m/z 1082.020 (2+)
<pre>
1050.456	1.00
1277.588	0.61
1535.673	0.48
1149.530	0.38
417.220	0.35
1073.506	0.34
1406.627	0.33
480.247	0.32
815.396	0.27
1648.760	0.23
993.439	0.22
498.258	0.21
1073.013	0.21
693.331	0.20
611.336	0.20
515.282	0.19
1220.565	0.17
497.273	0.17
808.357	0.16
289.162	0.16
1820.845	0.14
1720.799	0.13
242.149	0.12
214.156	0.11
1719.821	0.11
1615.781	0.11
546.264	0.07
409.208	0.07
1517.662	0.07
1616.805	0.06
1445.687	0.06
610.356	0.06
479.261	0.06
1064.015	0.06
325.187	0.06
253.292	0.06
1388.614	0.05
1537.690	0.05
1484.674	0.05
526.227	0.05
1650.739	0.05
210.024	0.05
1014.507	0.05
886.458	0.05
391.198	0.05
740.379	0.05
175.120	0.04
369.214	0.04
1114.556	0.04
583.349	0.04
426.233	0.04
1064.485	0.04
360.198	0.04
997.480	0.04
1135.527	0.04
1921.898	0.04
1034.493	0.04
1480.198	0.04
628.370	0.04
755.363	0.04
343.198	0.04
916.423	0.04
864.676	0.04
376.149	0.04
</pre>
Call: QLTTAIEEGAVGGQDFEGAGGR
Reliability: almost certain
Cleavages seen: 17 of 21 | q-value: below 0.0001 | Protein match: Uncharacterized protein (NEMVEDRAFT_v1g202784, A7RVK8) | Residues: 361-382 | Protein's organism: Nematostella vectensis
Peak identities: y11 at 1050.456; y14 at 1277.588; y16 at 1535.673; y12 at 1149.530; y5 at 417.220; prec-NH3(2+) at 1073.506; y15 at 1406.627; y17 at 1648.760; y10 at 993.439; b5-NH3 at 498.258; prec-H2O(2+) at 1073.013; y7 at 693.331; b6-NH3 at 611.336; b5 at 515.282; y13 at 1220.565; b5-H2O at 497.273; y8 at 808.357; y3 at 289.162; y19 at 1820.845; b2 at 242.149; a2 at 214.156; y6 at 546.264; y16-H2O at 1517.662; b6-H2O at 610.356; b3-H2O at 325.187; y15-H2O at 1388.614; b10 at 1014.507; b8 at 886.458; b7-NH3 at 740.379; y1 at 175.120; b4-H2O at 426.233; y4 at 360.198; b10-NH3 at 997.480; y20 at 1921.898; b6 at 628.370; b3 at 343.198

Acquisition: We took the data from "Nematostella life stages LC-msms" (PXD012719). organism=Nematostella vectensis. The protease here was trypsin. Precursors were fragmented using HCD; instrument: Q Exactive.